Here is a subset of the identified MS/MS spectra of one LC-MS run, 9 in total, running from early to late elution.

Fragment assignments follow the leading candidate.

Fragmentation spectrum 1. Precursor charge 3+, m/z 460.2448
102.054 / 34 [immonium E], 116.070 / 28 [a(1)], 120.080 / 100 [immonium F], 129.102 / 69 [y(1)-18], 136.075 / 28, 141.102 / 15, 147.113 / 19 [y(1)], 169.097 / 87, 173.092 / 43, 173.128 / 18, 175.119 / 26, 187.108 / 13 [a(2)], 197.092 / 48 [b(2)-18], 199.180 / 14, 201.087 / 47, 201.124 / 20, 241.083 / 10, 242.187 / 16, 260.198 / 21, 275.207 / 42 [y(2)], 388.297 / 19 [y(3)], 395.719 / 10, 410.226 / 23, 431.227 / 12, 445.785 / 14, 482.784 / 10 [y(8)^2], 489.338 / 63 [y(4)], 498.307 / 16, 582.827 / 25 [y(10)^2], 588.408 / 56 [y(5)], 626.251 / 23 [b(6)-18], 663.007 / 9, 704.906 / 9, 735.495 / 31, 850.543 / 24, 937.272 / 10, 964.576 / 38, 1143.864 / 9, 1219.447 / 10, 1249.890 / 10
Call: [Acetyl]-TAAENDFVTLKK (confidence 99%)
Error: -1.0 ppm | Matched intensity: 49% | Backbone bonds with an ion: 7 of 11

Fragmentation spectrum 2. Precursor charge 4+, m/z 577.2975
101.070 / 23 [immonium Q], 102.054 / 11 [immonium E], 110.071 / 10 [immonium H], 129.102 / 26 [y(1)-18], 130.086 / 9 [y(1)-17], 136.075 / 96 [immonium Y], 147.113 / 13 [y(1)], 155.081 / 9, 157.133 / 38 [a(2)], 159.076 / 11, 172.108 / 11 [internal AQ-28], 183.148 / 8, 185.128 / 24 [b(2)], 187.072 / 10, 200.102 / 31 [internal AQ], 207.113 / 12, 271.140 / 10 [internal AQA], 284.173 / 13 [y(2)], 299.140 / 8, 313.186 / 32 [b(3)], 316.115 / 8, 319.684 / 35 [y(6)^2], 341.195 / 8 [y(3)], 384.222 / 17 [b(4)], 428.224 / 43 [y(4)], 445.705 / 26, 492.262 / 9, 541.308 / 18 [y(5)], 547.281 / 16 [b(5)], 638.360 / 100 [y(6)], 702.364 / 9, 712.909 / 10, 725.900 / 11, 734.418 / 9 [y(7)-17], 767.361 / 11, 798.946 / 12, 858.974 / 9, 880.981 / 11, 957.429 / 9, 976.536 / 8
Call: LAQAYYESTRKEN[Deamidated]LPISGHK (confidence 85%); alternatively LAQAYYESTRKENLPISGHK with an M+1 precursor (confidence 15%)
Deamidation and a 13C precursor both add about 1 Da.
Error: -4.1 ppm | Matched intensity: 76% | Backbone bonds with an ion: 10 of 19

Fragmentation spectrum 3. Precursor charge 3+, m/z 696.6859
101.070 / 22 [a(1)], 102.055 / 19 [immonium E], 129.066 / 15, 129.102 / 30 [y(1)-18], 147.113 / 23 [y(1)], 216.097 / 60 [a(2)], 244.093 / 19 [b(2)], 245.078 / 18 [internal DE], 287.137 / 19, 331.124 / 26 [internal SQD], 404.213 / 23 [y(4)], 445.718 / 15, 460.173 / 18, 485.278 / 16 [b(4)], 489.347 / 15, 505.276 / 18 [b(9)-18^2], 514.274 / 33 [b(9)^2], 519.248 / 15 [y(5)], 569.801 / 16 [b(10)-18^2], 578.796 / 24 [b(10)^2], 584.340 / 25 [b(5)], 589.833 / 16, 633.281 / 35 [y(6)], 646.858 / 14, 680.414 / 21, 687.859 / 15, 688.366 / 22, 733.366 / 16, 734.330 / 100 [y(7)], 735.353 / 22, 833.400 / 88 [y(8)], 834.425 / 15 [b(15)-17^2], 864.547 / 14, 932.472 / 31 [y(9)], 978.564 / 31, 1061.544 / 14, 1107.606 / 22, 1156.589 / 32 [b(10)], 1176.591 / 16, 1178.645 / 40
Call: QDKIVISQDEVVTNN[Deamidated]GEAK (confidence 95%)
Error: -1.1 ppm | Matched intensity: 67% | Backbone bonds with an ion: 11 of 18

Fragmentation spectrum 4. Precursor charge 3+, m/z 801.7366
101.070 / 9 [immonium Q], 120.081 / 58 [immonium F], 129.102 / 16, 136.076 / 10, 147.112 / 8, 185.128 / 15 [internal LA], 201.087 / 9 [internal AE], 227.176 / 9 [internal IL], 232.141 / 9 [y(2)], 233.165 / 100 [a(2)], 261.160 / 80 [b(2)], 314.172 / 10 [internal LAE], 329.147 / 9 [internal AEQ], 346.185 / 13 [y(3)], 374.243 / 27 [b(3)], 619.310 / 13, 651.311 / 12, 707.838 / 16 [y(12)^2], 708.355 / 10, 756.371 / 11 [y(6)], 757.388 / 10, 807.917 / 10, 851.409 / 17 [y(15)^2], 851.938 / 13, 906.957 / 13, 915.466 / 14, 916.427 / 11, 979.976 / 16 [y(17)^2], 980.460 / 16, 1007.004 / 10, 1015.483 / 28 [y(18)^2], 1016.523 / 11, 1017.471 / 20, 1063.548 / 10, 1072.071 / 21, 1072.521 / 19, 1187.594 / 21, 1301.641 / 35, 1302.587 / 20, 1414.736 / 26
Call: FILAEQSTVINGITC[Carbamidomethyl]HC[Carbamidomethyl]INGR (confidence 90%)
Error: +1.9 ppm | Matched intensity: 56% | Backbone bonds with an ion: 8 of 20

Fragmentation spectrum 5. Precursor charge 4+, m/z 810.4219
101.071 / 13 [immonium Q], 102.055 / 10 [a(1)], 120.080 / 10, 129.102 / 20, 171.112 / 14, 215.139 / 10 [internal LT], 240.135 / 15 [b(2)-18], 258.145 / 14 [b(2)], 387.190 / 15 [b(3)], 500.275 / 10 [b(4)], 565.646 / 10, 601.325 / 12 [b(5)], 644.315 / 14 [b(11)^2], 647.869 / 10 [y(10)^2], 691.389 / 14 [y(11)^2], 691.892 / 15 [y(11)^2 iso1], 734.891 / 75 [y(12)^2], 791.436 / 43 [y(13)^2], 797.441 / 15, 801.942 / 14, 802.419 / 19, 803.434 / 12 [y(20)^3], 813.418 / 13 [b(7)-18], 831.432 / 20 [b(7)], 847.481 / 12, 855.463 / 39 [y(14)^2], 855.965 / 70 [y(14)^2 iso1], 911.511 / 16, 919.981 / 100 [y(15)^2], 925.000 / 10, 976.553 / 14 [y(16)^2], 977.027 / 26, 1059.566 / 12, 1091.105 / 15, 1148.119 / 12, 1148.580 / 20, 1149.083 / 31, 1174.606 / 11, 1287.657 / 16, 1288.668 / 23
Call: [Acetyl]-SKELTTEIDNNIEQISSYKSEITELRR (confidence 90%)
Error: +6.8 ppm | Matched intensity: 64% | Backbone bonds with an ion: 12 of 26

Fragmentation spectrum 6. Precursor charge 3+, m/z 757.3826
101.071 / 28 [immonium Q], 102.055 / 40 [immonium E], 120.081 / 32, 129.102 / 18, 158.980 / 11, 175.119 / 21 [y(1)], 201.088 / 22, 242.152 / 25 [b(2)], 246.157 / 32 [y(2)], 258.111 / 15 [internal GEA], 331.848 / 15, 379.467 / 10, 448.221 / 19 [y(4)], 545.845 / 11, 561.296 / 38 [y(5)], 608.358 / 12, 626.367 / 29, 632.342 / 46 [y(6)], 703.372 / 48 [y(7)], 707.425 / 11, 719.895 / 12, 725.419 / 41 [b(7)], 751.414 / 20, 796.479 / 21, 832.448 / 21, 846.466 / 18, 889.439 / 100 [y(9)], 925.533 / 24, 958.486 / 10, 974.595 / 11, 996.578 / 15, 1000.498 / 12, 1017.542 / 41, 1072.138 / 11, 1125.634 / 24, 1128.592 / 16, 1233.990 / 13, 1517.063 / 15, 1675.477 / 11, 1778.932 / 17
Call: [Acetyl]-AKLEAAVAEAEQQGEAALSDAR (confidence 90%)
Error: +3.2 ppm | Matched intensity: 49% | Backbone bonds with an ion: 9 of 21

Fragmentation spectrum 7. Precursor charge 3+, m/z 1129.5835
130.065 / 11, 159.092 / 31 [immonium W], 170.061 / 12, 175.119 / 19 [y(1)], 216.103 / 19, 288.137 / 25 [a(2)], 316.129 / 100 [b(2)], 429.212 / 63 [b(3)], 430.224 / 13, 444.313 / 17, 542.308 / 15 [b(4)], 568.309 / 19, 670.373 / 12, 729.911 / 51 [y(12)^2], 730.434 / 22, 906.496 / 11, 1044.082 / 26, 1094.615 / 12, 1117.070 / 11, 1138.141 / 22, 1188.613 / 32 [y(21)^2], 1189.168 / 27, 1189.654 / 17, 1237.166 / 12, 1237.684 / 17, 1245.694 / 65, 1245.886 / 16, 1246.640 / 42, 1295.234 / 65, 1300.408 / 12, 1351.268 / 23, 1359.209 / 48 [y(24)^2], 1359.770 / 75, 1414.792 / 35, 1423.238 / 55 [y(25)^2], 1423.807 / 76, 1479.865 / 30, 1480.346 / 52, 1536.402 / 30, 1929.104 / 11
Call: WELLQQVNTSTGTNNLEPLLENYIGDLRR (confidence 90%)
Error: +0.6 ppm | Matched intensity: 35% | Backbone bonds with an ion: 7 of 28

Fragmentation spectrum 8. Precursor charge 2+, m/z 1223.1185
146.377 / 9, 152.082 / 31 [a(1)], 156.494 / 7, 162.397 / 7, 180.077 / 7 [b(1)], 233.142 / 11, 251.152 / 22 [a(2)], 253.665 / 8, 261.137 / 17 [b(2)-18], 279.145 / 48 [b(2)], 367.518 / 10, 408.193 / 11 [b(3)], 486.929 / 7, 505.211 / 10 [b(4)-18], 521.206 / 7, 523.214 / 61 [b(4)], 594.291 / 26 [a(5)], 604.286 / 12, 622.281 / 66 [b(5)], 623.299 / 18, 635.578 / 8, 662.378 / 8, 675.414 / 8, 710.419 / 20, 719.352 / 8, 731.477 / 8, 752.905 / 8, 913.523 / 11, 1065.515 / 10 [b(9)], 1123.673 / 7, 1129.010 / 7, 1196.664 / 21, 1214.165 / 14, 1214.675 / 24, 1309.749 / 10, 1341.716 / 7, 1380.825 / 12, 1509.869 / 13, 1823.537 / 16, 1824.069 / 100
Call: [Acetyl]-HVEDVPAFQALGSLNDLQFFR (confidence 90%)
Error: +4.1 ppm | Matched intensity: 43% | Backbone bonds with an ion: 6 of 20

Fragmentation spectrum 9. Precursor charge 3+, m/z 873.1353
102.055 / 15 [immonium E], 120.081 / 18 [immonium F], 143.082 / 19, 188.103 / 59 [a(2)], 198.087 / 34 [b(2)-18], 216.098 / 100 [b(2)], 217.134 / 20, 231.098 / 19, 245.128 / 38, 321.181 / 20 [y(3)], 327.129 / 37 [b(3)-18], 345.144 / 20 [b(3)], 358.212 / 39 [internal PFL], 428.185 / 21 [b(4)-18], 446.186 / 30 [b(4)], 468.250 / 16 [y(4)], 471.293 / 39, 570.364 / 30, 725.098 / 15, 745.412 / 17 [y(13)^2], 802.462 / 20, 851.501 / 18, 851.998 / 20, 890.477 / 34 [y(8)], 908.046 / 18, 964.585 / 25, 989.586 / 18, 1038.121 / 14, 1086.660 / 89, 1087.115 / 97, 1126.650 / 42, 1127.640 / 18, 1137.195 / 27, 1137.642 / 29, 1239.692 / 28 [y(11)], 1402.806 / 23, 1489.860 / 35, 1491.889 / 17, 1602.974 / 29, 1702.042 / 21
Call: NTETPFLLVLSYLHVHTALFSSK (confidence 90%)
Error: -4.2 ppm | Matched intensity: 40% | Backbone bonds with an ion: 8 of 22

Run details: Sample organism: Homo sapiens. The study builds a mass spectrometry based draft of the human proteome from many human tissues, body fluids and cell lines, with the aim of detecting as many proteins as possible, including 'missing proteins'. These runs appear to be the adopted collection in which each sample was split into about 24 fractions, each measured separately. The enzyme used for digestion was trypsin. MS2 fragmentation method: HCD.